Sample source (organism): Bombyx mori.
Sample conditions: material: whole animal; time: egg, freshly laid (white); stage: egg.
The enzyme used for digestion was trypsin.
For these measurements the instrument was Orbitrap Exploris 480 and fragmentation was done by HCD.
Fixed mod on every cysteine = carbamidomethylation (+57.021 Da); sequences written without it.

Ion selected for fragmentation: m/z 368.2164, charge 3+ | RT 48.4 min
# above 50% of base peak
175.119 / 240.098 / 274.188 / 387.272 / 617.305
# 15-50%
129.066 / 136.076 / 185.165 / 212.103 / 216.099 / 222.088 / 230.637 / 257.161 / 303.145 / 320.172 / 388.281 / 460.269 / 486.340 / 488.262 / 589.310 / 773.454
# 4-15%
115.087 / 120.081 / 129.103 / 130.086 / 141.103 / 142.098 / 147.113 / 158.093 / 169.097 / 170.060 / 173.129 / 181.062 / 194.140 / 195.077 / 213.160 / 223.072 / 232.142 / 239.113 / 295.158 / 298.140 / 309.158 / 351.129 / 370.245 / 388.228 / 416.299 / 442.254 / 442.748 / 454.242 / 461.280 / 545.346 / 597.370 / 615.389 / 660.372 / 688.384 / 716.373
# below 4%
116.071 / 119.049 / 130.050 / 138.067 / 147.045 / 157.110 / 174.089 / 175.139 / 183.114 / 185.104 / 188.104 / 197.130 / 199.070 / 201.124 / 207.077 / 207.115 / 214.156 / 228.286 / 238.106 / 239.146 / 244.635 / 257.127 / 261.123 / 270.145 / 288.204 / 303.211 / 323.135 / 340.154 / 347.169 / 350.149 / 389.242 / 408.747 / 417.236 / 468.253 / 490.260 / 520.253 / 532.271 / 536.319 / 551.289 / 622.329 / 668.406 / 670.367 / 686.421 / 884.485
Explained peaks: [(136.076, "immonium Y"), (141.103, "internal-PA-CO"), (157.110, "y1-H2O"), (158.093, "y1-NH3"), (169.097, "internal-PA"), (175.119, "y1"), (185.165, "internal-VI-CO"), (194.140, "y3 2+"), (213.160, "internal-VI"), (244.635, "b4 2+"), (257.161, "y2-NH3"), (274.188, "y2"), (298.140, "internal-PAE"), (303.145, "b2-NH3"), (309.158, "b5 2+"), (320.172, "b2"), (370.245, "y3-NH3"), (387.272, "y3"), (454.242, "internal-RPAE"), (460.269, "a4"), (486.340, "y4"), (488.262, "b4"), (589.310, "a5"), (597.370, "y5-H2O"), (615.389, "y5"), (617.305, "b5"), (668.406, "y6-H2O"), (686.421, "y6"), (688.384, "a6"), (716.373, "b6")]
Candidate: YRPAEVIVR, probability 99%
Mods: none
Molecular formula: C50H83N15O13
Explained intensity: 61%
Cleavages seen: 7 of 8
Taxon: Bombyx mori
Measured neutral mass: 1101.627 Da
Residues whose order the peaks leave open: Y1-R2